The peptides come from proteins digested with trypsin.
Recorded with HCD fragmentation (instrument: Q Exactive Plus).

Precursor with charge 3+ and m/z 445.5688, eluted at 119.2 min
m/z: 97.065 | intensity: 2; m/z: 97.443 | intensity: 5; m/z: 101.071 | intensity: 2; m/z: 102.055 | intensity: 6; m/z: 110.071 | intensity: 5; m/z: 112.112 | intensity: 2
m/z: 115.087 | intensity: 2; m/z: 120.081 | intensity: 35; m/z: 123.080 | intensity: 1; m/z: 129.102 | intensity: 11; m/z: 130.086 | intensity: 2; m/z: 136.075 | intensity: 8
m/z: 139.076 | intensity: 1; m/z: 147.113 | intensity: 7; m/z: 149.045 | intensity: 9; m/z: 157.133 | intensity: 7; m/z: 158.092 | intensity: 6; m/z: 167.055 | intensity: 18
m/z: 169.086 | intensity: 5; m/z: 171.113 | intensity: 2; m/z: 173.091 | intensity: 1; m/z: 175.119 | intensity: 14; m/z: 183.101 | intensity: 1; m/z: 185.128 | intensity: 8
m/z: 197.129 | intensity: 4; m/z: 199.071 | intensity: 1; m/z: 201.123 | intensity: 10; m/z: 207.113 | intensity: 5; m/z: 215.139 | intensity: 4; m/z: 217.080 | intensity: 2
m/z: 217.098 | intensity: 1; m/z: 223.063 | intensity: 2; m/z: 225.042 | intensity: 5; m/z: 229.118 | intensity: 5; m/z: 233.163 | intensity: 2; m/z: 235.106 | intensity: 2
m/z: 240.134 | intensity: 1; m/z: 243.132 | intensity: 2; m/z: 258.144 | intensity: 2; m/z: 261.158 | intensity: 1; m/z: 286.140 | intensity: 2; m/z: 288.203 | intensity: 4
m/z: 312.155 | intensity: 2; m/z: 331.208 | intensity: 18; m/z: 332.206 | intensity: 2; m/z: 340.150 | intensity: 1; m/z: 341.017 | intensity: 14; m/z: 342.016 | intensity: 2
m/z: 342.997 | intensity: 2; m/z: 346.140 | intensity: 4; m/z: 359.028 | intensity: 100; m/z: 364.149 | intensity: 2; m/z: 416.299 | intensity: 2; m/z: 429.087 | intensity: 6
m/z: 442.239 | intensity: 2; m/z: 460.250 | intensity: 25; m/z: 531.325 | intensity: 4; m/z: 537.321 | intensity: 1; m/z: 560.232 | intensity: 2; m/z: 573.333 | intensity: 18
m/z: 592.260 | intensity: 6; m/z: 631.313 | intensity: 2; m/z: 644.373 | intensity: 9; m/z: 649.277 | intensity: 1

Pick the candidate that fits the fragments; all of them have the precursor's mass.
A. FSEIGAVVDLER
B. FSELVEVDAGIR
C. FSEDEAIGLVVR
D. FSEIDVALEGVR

D. The counts of b and y ions that match are 3 for A, 4 for B, 3 for C and 8 for D.

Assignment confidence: 99%
Assigned peaks: y1 (175.12); y3 (331.21); y4 (460.25); y5 (573.33); y6 (644.37); b2 (235.11); b3 (364.15); b5 (592.26); y1-NH3 (158.09); y4-H2O (442.24); b2-H2O (217.10); b3-H2O (346.14); a2 (207.11); int(DVA) (286.14); imm(E) (102.06); imm(F) (120.08)